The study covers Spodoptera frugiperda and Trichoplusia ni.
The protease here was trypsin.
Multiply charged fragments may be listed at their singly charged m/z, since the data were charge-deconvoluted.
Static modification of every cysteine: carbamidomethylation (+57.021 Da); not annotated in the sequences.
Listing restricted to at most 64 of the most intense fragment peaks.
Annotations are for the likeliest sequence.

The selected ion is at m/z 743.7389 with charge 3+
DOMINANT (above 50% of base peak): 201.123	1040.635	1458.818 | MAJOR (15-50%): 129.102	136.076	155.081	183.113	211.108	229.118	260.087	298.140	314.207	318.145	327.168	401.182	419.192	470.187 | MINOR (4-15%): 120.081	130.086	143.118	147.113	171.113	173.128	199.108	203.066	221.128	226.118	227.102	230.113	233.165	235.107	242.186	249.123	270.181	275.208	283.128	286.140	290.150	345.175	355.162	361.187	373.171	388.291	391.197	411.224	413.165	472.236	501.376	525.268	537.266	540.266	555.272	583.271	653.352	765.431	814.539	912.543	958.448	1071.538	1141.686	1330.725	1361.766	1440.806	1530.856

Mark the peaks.
a2 201.123
y9 1040.635
y13 1458.818
int(SDG) 260.087
y1-H2O 129.102
imm(Y) 136.076
int(PGY) 318.145
int(PG) 155.081
b3-H2O 298.140
int(PGYT) 419.192
b5-H2O 470.187
b2 229.118
b2-H2O 211.108
y10 1141.686
int(SDGI) 373.171
int(PEALEI) 653.352
y13-H2O 1440.806
int(PEALE) 540.266
int(GI-CO) 143.118
y1 147.113
y12 1361.766
int(GIV) 270.181
y2 275.208
int(GI) 171.113
int(DGI) 286.140
y7 814.539
int(SD) 203.066
int(APG) 226.118
int(PE) 227.102
y4 501.376
b6-H2O 583.271
int(LK) 242.186
y3 388.291
y14(2+) 765.431
int(TP) 199.108
y1-NH3 130.086
b4-H2O 413.165
int(PEAL) 411.224

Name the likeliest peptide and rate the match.
EVSDGIVAPGYTPEALEILKK - 0.99

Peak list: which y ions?
y1, y2, y3, y4, y7, y9, y10, y12, y13 and y14.

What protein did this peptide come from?
Bifunctional purine biosynthesis protein ATIC (SFRICE_001796, A0A2H1W273, Spodoptera frugiperda), residues 337 to 357; it is shared, with other genes numbering 2.